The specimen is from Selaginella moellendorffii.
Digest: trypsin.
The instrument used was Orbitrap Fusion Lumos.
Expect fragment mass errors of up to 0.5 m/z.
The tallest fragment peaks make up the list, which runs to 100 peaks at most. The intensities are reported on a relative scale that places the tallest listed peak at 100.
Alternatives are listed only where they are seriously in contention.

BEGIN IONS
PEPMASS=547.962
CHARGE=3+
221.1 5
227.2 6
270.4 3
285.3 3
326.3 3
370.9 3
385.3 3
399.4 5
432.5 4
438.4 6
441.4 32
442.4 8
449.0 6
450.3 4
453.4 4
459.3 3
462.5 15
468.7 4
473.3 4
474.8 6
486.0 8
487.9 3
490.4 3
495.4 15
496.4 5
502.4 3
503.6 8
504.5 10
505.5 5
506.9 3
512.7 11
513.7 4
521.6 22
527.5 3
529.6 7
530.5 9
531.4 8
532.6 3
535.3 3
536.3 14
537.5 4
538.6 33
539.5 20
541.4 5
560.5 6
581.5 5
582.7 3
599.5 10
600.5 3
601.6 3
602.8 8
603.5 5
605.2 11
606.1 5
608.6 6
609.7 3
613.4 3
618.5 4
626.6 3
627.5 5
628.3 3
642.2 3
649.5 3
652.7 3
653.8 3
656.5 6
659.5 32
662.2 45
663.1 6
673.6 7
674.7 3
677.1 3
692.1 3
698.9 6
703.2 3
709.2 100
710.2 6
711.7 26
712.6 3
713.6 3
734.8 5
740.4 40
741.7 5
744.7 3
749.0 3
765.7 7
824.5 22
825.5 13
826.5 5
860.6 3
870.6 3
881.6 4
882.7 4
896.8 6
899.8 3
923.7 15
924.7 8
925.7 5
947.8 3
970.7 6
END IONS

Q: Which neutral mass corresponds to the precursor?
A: M = (m/z − 1.00728) × 3 = 1640.864 Da.

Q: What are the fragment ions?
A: 740.4 -> y6 | 512.7 -> y9^2+ +QGV | 605.2 -> y11^2+ +LA | 662.2 -> y12^2+ +N | 711.7 -> y13^2+ +V | 221.1 -> b2 +YG | 495.4 -> y4-NH3 | 496.4 -> y4-NH3 iso1

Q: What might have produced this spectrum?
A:
1) YGVNLAQGVLDLHSR - 0.99

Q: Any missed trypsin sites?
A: None.

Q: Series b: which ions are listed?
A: b2.

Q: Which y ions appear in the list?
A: y6, y9, y11, y12 and y13.

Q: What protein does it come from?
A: Protein kinase domain-containing protein (SELMODRAFT_174753, D8RVV4), residues 156 to 170.